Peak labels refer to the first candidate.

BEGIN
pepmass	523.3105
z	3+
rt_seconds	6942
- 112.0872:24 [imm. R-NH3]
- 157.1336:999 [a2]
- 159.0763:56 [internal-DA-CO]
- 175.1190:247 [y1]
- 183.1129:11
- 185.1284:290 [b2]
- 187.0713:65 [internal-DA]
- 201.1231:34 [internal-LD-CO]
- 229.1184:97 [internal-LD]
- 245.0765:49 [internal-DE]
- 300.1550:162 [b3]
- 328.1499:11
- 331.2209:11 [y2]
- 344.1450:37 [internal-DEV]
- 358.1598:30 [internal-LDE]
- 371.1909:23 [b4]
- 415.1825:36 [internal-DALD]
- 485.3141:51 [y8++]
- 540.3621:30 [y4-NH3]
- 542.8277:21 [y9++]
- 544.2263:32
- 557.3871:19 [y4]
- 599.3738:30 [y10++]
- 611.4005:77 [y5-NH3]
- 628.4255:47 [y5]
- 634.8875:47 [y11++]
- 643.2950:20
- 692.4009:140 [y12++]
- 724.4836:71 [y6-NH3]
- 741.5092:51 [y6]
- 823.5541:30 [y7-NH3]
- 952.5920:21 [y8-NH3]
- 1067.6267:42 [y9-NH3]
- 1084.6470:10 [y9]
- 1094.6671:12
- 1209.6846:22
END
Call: ALDALDEVIALIRR (99%)
Modifications: none
Share of listed intensity explained: 96%
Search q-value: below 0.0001
Measured neutral mass: 1566.910 Da
Residues whose order the peaks leave open: A1-L2, E7-V8

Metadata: Sample: Microbacterium sp. Digestion was done with trypsin. Run on Q Exactive HF.